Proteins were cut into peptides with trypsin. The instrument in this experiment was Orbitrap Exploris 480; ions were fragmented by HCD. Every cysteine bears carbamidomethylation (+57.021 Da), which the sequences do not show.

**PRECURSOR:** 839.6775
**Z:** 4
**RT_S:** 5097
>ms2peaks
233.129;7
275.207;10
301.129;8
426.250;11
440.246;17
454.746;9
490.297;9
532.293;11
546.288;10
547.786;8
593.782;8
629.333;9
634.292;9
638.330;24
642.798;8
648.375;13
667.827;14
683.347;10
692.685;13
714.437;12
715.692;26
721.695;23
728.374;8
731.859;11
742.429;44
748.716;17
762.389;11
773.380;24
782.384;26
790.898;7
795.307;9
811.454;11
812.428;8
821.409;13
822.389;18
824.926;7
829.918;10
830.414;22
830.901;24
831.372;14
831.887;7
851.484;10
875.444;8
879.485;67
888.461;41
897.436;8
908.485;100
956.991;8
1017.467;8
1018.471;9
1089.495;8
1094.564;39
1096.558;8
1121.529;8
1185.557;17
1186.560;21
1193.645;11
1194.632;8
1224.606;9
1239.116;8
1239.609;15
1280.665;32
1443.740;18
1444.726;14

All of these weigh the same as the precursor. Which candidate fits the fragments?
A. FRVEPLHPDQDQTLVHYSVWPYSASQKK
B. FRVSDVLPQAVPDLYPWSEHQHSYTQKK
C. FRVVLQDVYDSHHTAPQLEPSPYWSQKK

A, peptide FRVEPLHPDQDQTLVHYSVWPYSASQKK. For the b and y ions, the match counts are 27 for A, 1 for B and 3 for C.

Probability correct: 99%
Interpreted peaks: 275.207 is y2, 301.129 is internal HY, 440.246 is b7 2+, 454.746 is y8 2+, 490.297 is y4, 532.293 is b4, 546.288 is b9 2+, 547.786 is y9 2+, 629.333 is b5, 638.330 is b16 3+, 648.375 is y6, 667.827 is b11 2+, 692.685 is b17 3+, 714.437 is a6, 721.695 is b18 3+, 731.859 is b12 2+, 742.429 is b6, 773.380 is b13-H2O 2+, 782.384 is b13 2+, 790.898 is y13 2+, 829.918 is b14-H2O 2+, 830.414 is b14-NH3 2+, 879.485 is b7, 888.461 is b15 2+, 908.485 is y8, 956.991 is b16 2+, 1094.564 is y9, 1193.645 is y10, 1224.606 is b20 2+, 1239.116 is y21 2+, 1239.609 is y21 2+ 13C, 1280.665 is y11, 1443.740 is y12